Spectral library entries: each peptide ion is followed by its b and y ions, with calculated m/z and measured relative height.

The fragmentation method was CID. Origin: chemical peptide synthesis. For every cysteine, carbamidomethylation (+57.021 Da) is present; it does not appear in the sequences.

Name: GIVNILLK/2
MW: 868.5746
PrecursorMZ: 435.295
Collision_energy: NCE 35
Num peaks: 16
147.11 7 y1+
171.11 26 b2+
243.69 2 y4++
260.20 21 y2+
270.18 12 b3+
300.71 1 y5++
350.24 9 y6++
373.28 7 y3+
384.22 4 b4+
406.78 19 y7++
486.36 4 y4+
497.31 6 b5+
600.41 26 y5+
610.39 20 b6+
699.48 100 y6+
723.48 13 b7+

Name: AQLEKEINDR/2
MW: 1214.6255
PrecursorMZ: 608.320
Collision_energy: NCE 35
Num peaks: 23
175.12 13 y1+
200.10 36 b2+
285.67 2 b5++
290.15 4 y2+
313.19 20 b3+
387.71 18 y6++
404.19 24 y3+
442.23 16 b4+
452.23 6 y7++
463.75 1 b8++
508.77 100 y8++
517.27 49 y4+
521.26 3 b9++
570.32 13 b5+
572.80 20 y9++
646.32 86 y5+
699.37 29 b6+
774.41 95 y6+
812.45 12 b7+
903.45 85 y7+
926.49 4 b8+
1016.54 84 y8+
1041.52 37 b9+

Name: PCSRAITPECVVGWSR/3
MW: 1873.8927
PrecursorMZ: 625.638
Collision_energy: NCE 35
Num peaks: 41
251.12 2 b4++
253.13 2 y4++
258.09 18 b2+
262.15 7 y2+
286.63 4 b5++
302.66 1 y5++
343.18 6 b6++
345.12 12 b3+
352.20 29 y6++
393.70 14 b7++
432.21 17 y7++
442.23 7 b8++
448.23 23 y3+
496.73 74 y8++
501.22 22 b4+
505.25 61 y4+
506.75 29 b9++
545.26 100 y9++
572.26 13 b5+
586.76 60 b10++
595.78 17 y10++
604.32 97 y5+
636.30 27 b11++
652.33 4 y11++
685.35 44 b6+
687.85 3 y12++
703.39 41 y6+
714.34 6 b13++
765.90 2 y13++
786.39 36 b7+
807.38 15 b14++
809.41 33 y14++
850.90 4 b15++
863.42 62 y7+
883.45 26 b8+
889.43 19 y15++
992.46 32 y8+
1012.49 29 b9+
1089.51 16 y9+
1190.56 3 y10+
1271.59 2 b11+

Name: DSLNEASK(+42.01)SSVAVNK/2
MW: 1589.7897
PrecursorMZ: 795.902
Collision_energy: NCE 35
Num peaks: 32
261.16 41 y2+
316.15 2 b3+
360.22 30 y3+
430.19 10 b4+
431.26 100 y4+
444.21 2 b8++
516.79 2 y10++
530.33 20 y5+
531.24 5 b10++
559.24 25 b5+
580.78 1 b11++
616.29 1 b12++
617.36 47 y6+
630.27 20 b6+
638.33 19 y12++
665.83 2 b13++
694.87 24 y13++
704.39 91 y7+
717.30 10 b7+
738.39 5 y14++
874.50 37 y8+
887.41 35 b8+
961.53 95 y9+
974.44 25 b9+
1032.57 71 y10+
1061.47 9 b10+
1160.54 30 b11+
1161.61 34 y11+
1231.58 37 b12+
1275.65 15 y12+
1330.65 63 b13+
1444.69 11 b14+